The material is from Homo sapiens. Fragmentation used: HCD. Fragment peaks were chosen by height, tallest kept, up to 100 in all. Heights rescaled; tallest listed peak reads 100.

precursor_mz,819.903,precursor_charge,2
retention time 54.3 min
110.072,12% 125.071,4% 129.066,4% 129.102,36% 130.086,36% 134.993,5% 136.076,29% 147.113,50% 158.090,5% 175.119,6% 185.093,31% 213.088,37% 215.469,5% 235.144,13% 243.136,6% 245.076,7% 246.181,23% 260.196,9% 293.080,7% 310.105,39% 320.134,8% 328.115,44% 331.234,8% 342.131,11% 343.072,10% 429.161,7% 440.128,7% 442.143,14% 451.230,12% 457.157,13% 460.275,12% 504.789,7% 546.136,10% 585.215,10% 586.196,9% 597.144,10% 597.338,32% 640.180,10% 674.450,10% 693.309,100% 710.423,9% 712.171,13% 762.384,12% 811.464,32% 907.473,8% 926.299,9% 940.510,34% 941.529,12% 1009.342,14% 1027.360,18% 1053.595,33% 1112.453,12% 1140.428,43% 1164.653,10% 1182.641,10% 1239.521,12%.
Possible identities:
* DPDEQ[Deamidated]LETLHEALK (likely, 80%)
* DPDEQLETLHEALK at M+1 (unlikely, 10%)
Source protein: N-chimaerin (CHN1, P15882)
Location: 371-384
What each peak is under the best match:
147.113: y1
260.196: y2
331.234: y3
460.275: y4
597.338: y5
710.423: y6
811.464: y7
940.510: y8
1053.595: y9
1182.641: y10
762.384: y13 2+
213.088: b2
328.115: b3
457.157: b4
586.196: b5
129.102: y1-H2O
130.086: y1-NH3
310.105: b3-H2O
185.093: a2
429.161: a4
243.136: int. Q[Deamidated]L
245.076: int. DE
342.131: int. PDE
451.230: int. LHEA
110.072: immonium H